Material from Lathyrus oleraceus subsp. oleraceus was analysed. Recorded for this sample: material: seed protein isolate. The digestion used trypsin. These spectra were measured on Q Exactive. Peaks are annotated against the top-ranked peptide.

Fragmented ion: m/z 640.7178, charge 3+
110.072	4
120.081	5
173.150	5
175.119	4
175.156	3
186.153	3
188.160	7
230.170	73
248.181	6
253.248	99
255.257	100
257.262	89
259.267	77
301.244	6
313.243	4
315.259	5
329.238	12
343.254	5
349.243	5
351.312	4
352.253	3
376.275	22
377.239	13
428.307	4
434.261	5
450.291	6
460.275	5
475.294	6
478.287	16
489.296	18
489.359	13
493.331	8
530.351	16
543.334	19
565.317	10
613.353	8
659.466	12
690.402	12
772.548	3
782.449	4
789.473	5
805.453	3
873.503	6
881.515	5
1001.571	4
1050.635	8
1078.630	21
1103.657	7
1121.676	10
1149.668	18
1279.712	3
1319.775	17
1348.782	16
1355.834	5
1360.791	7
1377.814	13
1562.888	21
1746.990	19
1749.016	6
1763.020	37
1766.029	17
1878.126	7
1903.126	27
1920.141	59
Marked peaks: -
Peptide matches: no peptide assigned